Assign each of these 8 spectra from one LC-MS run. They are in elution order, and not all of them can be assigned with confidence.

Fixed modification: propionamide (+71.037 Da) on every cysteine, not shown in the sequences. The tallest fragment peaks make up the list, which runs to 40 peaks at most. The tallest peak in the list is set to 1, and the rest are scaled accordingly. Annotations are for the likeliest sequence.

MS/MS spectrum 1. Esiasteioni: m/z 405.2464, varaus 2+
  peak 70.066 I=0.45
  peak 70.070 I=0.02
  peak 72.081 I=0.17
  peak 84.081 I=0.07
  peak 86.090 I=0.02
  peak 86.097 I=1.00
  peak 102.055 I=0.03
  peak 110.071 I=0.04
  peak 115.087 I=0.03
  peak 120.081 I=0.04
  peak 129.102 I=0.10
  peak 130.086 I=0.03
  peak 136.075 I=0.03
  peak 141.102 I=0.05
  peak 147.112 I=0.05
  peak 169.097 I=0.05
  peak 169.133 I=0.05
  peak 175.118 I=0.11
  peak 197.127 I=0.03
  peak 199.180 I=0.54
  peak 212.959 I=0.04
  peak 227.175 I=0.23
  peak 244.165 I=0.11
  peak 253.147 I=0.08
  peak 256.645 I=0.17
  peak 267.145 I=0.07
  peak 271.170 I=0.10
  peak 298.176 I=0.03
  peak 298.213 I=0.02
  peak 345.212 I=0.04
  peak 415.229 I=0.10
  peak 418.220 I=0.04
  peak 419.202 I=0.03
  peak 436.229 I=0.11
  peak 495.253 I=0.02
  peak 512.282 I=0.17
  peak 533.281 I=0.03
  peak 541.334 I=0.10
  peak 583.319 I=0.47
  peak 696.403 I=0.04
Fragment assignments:
m/z 175.118: y1
m/z 415.229: y3
m/z 512.282: y4
m/z 256.645: y4^2
m/z 583.319: y5
m/z 696.403: y6
m/z 227.175: b2
m/z 298.213: b3
m/z 495.253: y4-NH3
m/z 199.180: a2
m/z 141.102: int AP-CO
m/z 169.097: int AP
m/z 70.066: Imm-P
m/z 86.097: Imm-L/I
Shortlist:
#1 IIAPPE(me)R | fairly confident, 85%
#2 other | doubtful, 15%
Elemental formula: C37H64N10O10

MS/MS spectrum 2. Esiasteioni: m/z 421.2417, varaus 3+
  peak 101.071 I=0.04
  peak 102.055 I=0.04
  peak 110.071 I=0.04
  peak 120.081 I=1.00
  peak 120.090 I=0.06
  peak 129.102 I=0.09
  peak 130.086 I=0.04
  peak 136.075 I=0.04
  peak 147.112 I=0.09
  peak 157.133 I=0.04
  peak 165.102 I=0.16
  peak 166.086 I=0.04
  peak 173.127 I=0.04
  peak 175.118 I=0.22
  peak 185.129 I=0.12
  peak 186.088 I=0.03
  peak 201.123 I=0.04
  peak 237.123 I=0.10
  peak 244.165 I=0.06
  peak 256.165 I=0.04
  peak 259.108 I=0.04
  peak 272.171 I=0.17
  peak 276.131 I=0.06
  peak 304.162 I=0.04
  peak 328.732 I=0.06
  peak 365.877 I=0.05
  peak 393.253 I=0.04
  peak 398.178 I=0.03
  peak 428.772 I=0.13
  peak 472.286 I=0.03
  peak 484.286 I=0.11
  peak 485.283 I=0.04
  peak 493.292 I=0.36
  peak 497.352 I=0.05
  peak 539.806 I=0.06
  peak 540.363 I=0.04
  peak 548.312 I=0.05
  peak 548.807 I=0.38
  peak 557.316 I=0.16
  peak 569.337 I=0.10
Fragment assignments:
m/z 175.118: y1
m/z 328.732: y5^2
m/z 393.253: y6^2
m/z 428.772: y7^2
m/z 493.292: y8^2
m/z 557.316: y9^2
m/z 276.131: b2
m/z 540.363: y4-NH3
m/z 484.286: y8-H2O^2
m/z 548.312: y9-H2O^2
m/z 548.807: y9-NH3^2
m/z 259.108: b2-NH3
m/z 101.071: Imm-Q
m/z 102.055: Imm-E
m/z 120.081: Imm-F
Shortlist:
#1 FQEAEVIIRR with an M+1 precursor | confident, 99%
Elemental formula: C56H93N17O16

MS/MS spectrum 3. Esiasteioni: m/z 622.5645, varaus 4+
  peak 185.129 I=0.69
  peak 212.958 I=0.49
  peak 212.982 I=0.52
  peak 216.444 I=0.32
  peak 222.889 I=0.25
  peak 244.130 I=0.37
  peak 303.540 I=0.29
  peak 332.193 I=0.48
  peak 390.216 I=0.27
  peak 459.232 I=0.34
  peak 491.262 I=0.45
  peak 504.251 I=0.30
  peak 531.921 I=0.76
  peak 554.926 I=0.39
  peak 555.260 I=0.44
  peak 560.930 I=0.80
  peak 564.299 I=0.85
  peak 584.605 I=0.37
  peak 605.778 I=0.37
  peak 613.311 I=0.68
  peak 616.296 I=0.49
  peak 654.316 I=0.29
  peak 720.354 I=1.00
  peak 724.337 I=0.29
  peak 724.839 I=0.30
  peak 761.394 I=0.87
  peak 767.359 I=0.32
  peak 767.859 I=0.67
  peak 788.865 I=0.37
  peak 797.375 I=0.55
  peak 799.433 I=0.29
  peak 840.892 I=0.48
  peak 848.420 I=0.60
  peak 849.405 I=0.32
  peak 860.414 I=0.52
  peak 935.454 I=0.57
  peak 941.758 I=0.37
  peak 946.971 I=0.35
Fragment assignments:
m/z 390.216: y3
m/z 491.262: y4
m/z 761.394: y8
m/z 848.420: y9
m/z 935.454: y10
m/z 797.375: y16^2
m/z 613.311: b11^2
m/z 720.354: b13^2
m/z 459.232: y10-H2O^2
m/z 788.865: y16-NH3^2
m/z 654.316: b12-NH3^2
Shortlist:
#1 KTPVKEPNSEN(deam)VDISSGGGVTGWK | tentative, 55%
#2 KTPVKEPN(deam)SENVDISSGGGVTGWK | doubtful, 30%
#3 other | doubtful, 15%
These differ only in where the modification sits.

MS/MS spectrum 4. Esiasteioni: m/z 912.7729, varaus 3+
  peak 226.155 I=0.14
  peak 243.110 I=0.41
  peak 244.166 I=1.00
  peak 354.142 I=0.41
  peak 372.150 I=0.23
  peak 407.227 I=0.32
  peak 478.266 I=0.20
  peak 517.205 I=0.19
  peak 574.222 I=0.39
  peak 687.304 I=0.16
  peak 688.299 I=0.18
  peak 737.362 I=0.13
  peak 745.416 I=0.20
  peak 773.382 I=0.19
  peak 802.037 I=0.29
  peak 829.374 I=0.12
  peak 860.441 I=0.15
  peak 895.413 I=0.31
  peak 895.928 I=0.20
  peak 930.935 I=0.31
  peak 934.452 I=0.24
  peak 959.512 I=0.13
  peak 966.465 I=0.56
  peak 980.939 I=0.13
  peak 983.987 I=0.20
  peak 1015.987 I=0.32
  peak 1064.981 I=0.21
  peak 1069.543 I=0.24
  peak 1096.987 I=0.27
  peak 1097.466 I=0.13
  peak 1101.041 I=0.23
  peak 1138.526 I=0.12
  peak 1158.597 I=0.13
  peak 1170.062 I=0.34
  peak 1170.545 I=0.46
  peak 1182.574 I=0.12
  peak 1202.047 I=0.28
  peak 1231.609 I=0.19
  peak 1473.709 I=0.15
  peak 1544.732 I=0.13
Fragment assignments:
m/z 244.166: y2
m/z 407.227: y3
m/z 478.266: y4
m/z 1231.609: y11
m/z 1473.709: y14
m/z 737.362: y14^2
m/z 1544.732: y15
m/z 895.413: y17^2
m/z 930.935: y18^2
m/z 1015.987: y20^2
m/z 1101.041: y22^2
m/z 1182.574: y23^2
m/z 372.150: b4
m/z 226.155: y2-H2O
m/z 983.987: y20-CH4SO^2
m/z 354.142: b4-H2O
m/z 517.205: b5-H2O
m/z 574.222: b6-H2O
m/z 687.304: b7-H2O
m/z 243.110: int GGQ
Shortlist:
#1 EGGQYGLVAACAAGGQGHAM(ox)IVEAYPK with an M+1 precursor | confident, 98%
Elemental formula: C118H183N33O38S2

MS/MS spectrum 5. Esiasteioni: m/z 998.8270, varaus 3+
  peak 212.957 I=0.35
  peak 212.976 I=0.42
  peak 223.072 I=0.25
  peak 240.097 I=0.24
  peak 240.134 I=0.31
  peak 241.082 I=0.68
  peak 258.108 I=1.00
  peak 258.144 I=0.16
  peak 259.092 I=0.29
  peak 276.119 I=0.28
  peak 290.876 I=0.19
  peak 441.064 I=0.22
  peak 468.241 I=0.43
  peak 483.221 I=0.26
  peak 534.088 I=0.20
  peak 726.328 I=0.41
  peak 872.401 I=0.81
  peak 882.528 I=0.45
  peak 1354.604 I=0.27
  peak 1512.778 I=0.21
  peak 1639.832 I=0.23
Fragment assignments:
m/z 276.119: y2
m/z 872.401: y8
m/z 1354.604: y13
m/z 882.528: b8
m/z 1639.832: b15
m/z 258.108: y2-H2O
m/z 259.092: y2-NH3
m/z 240.134: int AAP
m/z 258.144: int EK
m/z 468.241: int PAAVE
m/z 483.221: int EQPQ
Shortlist:
#1 VVEKLEALSVQEGEQPQDAAPAAVEEEQ with an M+1 precursor | tentative, 60%
#2 other | tentative, 40%

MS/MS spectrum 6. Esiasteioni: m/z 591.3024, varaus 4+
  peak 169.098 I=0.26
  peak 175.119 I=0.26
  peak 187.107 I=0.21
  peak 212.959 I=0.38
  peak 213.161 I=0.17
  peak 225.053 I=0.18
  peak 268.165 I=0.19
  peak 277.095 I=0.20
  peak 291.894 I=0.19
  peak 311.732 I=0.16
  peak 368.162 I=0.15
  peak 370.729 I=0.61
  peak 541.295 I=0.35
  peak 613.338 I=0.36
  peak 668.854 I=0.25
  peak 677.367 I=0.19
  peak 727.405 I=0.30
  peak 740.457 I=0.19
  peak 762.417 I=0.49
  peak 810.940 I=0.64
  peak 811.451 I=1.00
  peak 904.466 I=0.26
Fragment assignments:
m/z 175.119: y1
m/z 740.457: y6
m/z 370.729: y6^2
m/z 613.338: y10^2
m/z 677.367: y11^2
m/z 762.417: y13^2
m/z 810.940: y14^2
m/z 668.854: y11-NH3^2
m/z 169.098: int PA
m/z 268.165: int VPA
Shortlist:
#1 TCFSMVPAVQQELDARPQLR with an M+2 precursor | fairly confident, 90%
Elemental formula: C101H166N30O31S2

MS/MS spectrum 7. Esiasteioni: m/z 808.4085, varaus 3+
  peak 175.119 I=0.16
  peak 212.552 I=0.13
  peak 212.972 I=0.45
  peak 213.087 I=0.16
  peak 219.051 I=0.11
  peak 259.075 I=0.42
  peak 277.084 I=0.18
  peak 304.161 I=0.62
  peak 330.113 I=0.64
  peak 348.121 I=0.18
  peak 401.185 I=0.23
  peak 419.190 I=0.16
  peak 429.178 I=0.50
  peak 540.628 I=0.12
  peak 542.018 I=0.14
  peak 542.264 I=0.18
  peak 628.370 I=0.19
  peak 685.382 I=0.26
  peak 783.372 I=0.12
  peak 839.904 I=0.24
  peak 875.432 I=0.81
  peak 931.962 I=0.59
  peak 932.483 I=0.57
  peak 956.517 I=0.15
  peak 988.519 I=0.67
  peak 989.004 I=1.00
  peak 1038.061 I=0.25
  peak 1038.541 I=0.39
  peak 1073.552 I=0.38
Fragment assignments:
m/z 175.119: y1
m/z 304.161: y2
m/z 419.190: y3
m/z 839.904: y14^2
m/z 875.432: y15^2
m/z 931.962: y16^2
m/z 988.519: y17^2
m/z 1038.061: y18^2
m/z 1073.552: y19^2
m/z 277.084: b2
m/z 348.121: b3
m/z 401.185: y3-H2O
m/z 213.087: b2-CH4SO
m/z 259.075: b2-H2O
m/z 330.113: b3-H2O
m/z 429.178: b4-H2O
m/z 542.264: b5-H2O
Shortlist:
#1 EM(ox)AVLIAQALQTINYGRDDER with an M+1 precursor | fairly confident, 90%
Elemental formula: C102H168N30O36S

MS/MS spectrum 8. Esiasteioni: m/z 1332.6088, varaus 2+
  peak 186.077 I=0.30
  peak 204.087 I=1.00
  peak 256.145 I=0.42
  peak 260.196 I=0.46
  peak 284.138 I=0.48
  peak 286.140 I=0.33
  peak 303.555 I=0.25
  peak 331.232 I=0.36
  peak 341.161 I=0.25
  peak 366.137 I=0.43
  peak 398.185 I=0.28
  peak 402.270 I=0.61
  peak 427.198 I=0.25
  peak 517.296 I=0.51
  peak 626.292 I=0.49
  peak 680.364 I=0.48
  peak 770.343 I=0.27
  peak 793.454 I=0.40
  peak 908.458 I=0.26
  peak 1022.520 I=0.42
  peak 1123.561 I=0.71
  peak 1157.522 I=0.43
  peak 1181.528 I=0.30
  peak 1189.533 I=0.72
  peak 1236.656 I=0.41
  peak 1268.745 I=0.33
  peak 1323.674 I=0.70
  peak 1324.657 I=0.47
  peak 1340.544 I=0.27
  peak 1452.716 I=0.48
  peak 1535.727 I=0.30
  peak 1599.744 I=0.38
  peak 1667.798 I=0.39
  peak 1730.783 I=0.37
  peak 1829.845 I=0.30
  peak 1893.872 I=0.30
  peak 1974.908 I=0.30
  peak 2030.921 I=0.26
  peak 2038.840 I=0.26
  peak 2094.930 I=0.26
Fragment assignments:
m/z 260.196: y2
m/z 331.232: y3
m/z 402.270: y4
m/z 517.296: y5
m/z 680.364: y6
m/z 1022.520: y9
m/z 1123.561: y10
m/z 1236.656: y11
m/z 1323.674: y12
m/z 1452.716: y13
m/z 1599.744: y14
m/z 1730.783: y15
m/z 1893.872: y16
m/z 2094.930: y19
m/z 1189.533: y21^2
m/z 286.140: b3
m/z 626.292: b6
m/z 770.343: b8
m/z 1829.845: y16-CH4SO
m/z 2030.921: y19-CH4SO
m/z 256.145: int PW-CO
m/z 284.138: int PW
m/z 341.161: int PWG
Shortlist:
#1 VADPWGGSYMM(ox)ESLTNDIYDAALK with an M+1 precursor | fairly confident, 90%
#2 VADPWGGSYM(ox)MESLTNDIYDAALK with an M+1 precursor | doubtful, 10%
These differ only in where the modification sits.
Elemental formula: C117H175N27O40S2

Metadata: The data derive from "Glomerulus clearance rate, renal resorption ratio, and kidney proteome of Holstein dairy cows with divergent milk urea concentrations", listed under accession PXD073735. The sample derives from Bos taurus. The sample: strain: German Holstein; material: kidney cortex and medulla; medium: total mixed ration, 15% crude protein. The enzyme used for digestion was trypsin. Instrument of acquisition: Q Exactive HF.